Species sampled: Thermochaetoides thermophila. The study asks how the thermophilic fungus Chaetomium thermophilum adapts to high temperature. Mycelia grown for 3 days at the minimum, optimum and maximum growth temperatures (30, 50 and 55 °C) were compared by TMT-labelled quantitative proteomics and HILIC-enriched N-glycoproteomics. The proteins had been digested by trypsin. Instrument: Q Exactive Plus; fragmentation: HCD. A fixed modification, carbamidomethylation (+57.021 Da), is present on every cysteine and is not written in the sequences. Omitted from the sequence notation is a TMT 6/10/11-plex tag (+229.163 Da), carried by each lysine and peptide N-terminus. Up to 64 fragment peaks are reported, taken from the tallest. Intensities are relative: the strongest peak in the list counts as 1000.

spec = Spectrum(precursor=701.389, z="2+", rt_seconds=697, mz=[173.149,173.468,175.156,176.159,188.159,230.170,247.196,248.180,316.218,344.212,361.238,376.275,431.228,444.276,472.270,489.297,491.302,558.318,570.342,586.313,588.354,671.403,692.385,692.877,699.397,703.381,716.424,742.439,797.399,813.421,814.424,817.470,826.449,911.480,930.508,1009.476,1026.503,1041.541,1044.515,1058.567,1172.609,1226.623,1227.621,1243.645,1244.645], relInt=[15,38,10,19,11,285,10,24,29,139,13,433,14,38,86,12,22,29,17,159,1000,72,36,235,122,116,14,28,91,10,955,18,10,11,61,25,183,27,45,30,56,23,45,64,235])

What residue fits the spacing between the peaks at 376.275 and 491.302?
The spacing comes out at 115.027. That corresponds to aspartate (D), residue mass 115.027.

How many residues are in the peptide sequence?
The peptide has 8 residues.

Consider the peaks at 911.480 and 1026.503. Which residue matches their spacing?
The gap is 115.023, which matches aspartate (D), residue mass 115.027.

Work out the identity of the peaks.
376.28 -> y1 +K, 491.30 -> y2 +D, 588.35 -> y3 +P, 703.38 -> y4 +D, 930.51 -> y6 +NI, 1058.57 -> y7 +Q, 344.21 -> b1 +N, 472.27 -> b2 +Q, 586.31 -> b3 +N, 699.40 -> b4 +I, 814.42 -> b5 +D, 911.48 -> b6 +P, 1026.50 -> b7 +D, 570.34 -> y3-H2O, 1041.54 -> y7-NH3, 797.40 -> b5-NH3, 1009.48 -> b7-NH3, 316.22 -> a1, 444.28 -> a2, 558.32 -> a3, 671.40 -> a4, 692.39 -> prec-H2O++, 692.88 -> prec-NH3++, 230.17 -> intact tag

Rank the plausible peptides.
{"NQNIDPDK": "99%"}